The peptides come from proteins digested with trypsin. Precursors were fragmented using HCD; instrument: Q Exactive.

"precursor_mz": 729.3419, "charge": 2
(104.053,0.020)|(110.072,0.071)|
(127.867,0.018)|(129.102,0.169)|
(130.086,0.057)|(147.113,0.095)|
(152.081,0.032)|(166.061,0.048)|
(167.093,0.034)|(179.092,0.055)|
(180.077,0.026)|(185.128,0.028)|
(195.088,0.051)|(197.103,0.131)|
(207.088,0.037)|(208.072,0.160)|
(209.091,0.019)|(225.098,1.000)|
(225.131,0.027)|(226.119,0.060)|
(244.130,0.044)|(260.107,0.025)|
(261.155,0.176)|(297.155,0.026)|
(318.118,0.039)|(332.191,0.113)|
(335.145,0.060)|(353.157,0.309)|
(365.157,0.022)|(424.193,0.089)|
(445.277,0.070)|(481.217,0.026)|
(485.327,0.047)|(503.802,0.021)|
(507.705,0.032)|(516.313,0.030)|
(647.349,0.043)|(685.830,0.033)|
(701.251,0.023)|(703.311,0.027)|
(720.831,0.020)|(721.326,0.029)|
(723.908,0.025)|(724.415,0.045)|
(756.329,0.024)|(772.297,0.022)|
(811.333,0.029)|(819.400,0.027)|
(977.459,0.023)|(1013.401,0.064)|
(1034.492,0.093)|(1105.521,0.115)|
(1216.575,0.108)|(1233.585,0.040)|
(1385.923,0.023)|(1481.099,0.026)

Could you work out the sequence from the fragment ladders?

Precursor m/z = 729.3419, charge = 2+, neutral mass = 1456.669 Da.

y ions, from the C-terminus, starting at water plus a proton (19.018):
y1 147.113: +128.095 = K
y2 261.155: +114.042 = N
y3 332.191: +71.036 = A
y4 445.277: +113.086 = L/I
y5 516.313: +71.036 = A
y6 647.349: +131.036 = M
y8 819.400: +172.051 = a gap that could be D + G
y10 977.459: +158.059 = a gap that could be A + S, or G + T
y11 1034.492: +57.033 = G
y12 1105.521: +71.029 = A
y13 1233.585: +128.064 = Q
MH+ minus the last y ion: 224.09 = a gap that could be H + S

The b ions, taken from the N-terminus, build up from a proton (1.007):
b2 225.098: +224.091 = a gap that could be H + S
b3 353.157: +128.059 = Q
b4 424.193: +71.036 = A
b5 481.217: +57.024 = G
b ion 811.333: +330.116 = residues left unassigned
b ion 1013.401: +202.068 = a gap that could be A + M, or D + S

Sequence with mass gaps: [224.091 Da]QAG[158.059 Da][172.051 Da]MALANK. L stands for leucine or isoleucine, which have the same mass.

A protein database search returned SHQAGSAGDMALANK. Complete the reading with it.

Gap 224.091 -> SH (224.091)
Gap 158.059 -> SA (158.069)
Gap 172.051 -> GD (172.048)
Calculated mass 1456.673 Da; observed 1456.669 Da.

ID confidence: 99%
Peak identities:
- b2, 225.098
- b3, 353.157
- y2, 261.155
- y1-H2O, 129.102
- a2, 197.103
- y12, 1105.521
- y3, 332.191
- y13-NH3, 1216.575
- y1, 147.113
- y11, 1034.492
- b4, 424.193
- immonium H, 110.072
- y4, 445.277
- b11, 1013.401
- b3-H2O, 335.145
- y1-NH3, 130.086
- y2-NH3, 244.130
- y6, 647.349
- y13, 1233.585
- b2-H2O, 207.088
- y14^2, 685.830
- y5, 516.313
- b9, 811.333
- internal-AL, 185.128
- y8, 819.400
- b5, 481.217
- y10, 977.459
- immonium M, 104.053
- prec-NH3^2, 720.831